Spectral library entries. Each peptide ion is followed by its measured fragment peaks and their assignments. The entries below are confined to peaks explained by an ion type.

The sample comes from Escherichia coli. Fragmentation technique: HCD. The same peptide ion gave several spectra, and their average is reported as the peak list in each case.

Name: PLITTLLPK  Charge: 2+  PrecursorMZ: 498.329
70.0659 61 immonium P
74.0608 4 immonium T
84.0815 9 immonium K-NH3
86.0971 100 immonium L/I
129.1025 12 y(1)-H2O
130.0865 4 y(1)-NH3
147.1130 9 y(1)
183.1493 38 a(2)
211.1444 27 b(2)
226.1550 4 y(2)-H2O
244.1658 26 y(2)
324.2288 2 b(3)
357.2499 3 y(3)
672.4318 6 y(6)
785.5151 8 y(7)
898.5988 3 y(8)
P(correct): 0.99

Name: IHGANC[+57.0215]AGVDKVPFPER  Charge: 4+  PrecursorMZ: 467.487
175.1192 47 y(1)
251.1504 17 b(2)
401.2158 30 y(3)
493.2527 14 b(5)
562.2741 18 b(11)++
572.3145 15 y(10)++
645.3368 100 y(5)
653.2819 16 b(6)
744.4044 20 y(6)
P(correct): 0.99

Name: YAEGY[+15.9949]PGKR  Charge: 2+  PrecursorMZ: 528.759
84.0452 9 immonium E-H2O
84.0815 14 immonium K-NH3
102.0556 15 immonium E
112.0873 7 immonium R-NH3
136.0758 100 immonium Y
175.1191 42 y(1)
207.1129 53 a(2)
229.1479 11 y(4)++
235.1076 29 b(2)
258.1082 8 int(AEG)
283.1765 11 int(PGK)
360.2346 8 y(3)
402.7037 10 y(7)-H2O++
411.7100 7 y(7)++
440.2627 12 y(4)-NH3
447.2272 9 y(8)++
457.2884 93 y(4)
519.7587 5 parent-H2O++
520.2512 6 parent-NH3++
636.3529 9 y(5)
693.3680 33 y(6)
804.3951 5 y(7)-H2O
822.4086 34 y(7)
893.4477 20 y(8)
P(correct): 0.99

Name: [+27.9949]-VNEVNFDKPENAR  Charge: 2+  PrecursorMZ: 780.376
120.0809 15 immonium F
128.0707 10 b(1)
175.1194 38 y(1)
214.1192 9 a(2)
224.1038 7 b(2)-H2O
226.0830 7 int(NE-H2O)
242.1139 75 b(2)
244.0932 18 int(NE)
246.1565 9 y(2)
343.1625 19 a(3)
353.1464 38 b(3)-H2O
354.1304 24 b(3)-NH3
360.1990 18 y(3)
470.2257 21 b(4)
569.2689 9 y(5)-NH3
586.2957 100 y(5)
714.3899 65 y(6)
829.4168 28 y(7)
976.4880 24 y(8)
1073.5046 22 y(9)-NH3
1090.5280 67 y(9)
1189.6042 20 y(10)
P(correct): 0.99

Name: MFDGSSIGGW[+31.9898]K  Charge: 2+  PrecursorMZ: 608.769
84.0813 8 immonium K-NH3
86.0968 23 immonium L/I
104.0531 54 immonium M
120.0809 30 immonium F
129.1026 11 y(1)-H2O
130.0863 5 y(1)-NH3
147.1126 7 y(1)
171.1123 4 int(IG)
201.1230 8 int(SI)
251.1211 100 a(2)
263.1022 6 int(FD)
279.1159 13 b(2)
394.1418 5 b(3)
422.2030 7 y(3)
461.2167 2 y(4)-H2O
479.2254 29 y(4)
592.3081 6 y(5)
679.3406 8 y(6)
766.3680 5 y(7)
823.3943 15 y(8)
938.4190 23 y(9)
1085.4869 6 y(10)
P(correct): 0.99